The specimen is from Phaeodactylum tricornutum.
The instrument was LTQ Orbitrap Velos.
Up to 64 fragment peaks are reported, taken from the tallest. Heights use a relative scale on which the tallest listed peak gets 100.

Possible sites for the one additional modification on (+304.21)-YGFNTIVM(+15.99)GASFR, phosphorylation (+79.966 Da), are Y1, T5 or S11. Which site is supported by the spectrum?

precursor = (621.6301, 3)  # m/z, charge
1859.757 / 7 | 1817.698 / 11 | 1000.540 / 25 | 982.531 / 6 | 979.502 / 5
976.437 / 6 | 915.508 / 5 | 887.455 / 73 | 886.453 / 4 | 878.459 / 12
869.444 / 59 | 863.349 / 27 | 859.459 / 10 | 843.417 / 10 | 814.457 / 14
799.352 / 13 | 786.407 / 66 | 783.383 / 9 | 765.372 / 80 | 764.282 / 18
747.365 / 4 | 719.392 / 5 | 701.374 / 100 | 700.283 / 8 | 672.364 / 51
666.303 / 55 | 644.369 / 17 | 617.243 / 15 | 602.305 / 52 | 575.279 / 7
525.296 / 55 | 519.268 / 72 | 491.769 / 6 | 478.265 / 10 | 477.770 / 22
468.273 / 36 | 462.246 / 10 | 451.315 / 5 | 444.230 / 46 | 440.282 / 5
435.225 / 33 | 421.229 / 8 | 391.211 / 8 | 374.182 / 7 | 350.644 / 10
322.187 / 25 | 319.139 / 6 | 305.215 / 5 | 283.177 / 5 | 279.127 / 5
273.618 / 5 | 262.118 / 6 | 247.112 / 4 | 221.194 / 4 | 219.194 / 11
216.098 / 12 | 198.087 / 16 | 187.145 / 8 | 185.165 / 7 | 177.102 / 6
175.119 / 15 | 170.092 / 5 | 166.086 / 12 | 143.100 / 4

The peptide is (+304.21)-YGFNTIVM(+15.99)GAS(+79.97)FR, with the modification on S11. The fragment evidence, y7 at 863.349, b5 at 887.455 and b6 at 1000.540, agrees with S11 but not with T5. Putting the modification on S11 matches b2 at 525.296, b4 at 786.407 and b5 at 887.455; putting it on Y1 does not.

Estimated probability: 99%
Annotation: y1 (175.119) | y2 (322.187) | y5 (617.243) | y6 (764.282) | y7 (863.349) | y8 (976.437) | b1 (468.273) | b2 (525.296) | b3 (672.364) | b4 (786.407) | b5 (887.455) | b6 (1000.540) | y3-H3PO4 (391.211) | y4-H3PO4 (462.246) | y5-H3PO4 (519.268) | y6-H3PO4 (666.303) | y6-CH4SO (700.283) | y7-H3PO4 (765.372) | y7-CH4SO (799.352) | y8-H3PO4 (878.459) | y9-H3PO4 (979.502) | b5-H2O (869.444) | b6-H2O (982.531) | a1 (440.282) | a3 (644.369) | a5 (859.459) | int(NT-H2O) (198.087) | int(NT) (216.098) | int(VM(+15.99)) (247.112) | int(FN) (262.118) | int(GFN) (319.139) | cleaved tag (305.215)